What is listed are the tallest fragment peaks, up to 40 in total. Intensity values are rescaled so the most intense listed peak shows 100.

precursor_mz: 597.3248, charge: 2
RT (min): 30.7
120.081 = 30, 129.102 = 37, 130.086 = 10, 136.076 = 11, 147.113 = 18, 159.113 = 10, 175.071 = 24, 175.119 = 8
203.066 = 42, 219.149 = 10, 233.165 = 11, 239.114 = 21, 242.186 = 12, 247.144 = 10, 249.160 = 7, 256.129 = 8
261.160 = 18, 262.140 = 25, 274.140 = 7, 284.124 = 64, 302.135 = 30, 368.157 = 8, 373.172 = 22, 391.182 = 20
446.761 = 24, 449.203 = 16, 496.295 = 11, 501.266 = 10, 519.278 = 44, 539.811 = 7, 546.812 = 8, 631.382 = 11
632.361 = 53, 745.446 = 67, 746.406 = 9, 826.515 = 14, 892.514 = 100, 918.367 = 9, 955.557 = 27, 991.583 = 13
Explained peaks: y7 892.514; y6 745.446; b3-H2O 284.124; y5 632.361; y4 519.278; b2 203.066; y1-H2O 129.102; b3 302.135; Imm-F 120.081; y2 262.140; a2 175.071; y7++ 446.761; y3-H2O 373.172; y3 391.182; int. FL 261.160; y1 147.113; b4 449.203; y8 991.583; int. IK 242.186; y8++ 496.295; int. FL-CO 233.165; int. VF-CO 219.149; y1-NH3 130.086; int. VF 247.144; y4-H2O 501.266; a3 274.140; y9++ 539.811
Top hit: DSVFLIKEDK
Posterior probability: 99%
Modified residues: none; Chemical formula: C54H88N12O18; Calculated monoisotopic mass: 1192.6340 Da; Error: +0.9 ppm; Matched intensity: 83%; Backbone bonds with an ion: 9 of 9; Neutral mass: 1192.635 Da; Termini: one end was not made by the enzyme; Order not shown by the fragments: none

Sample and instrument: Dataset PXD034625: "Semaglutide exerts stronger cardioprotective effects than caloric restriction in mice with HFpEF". This one is from Mus musculus. Sample details: material: blood plasma. Enzyme: trypsin. For these spectra the fragmentation method was HCD.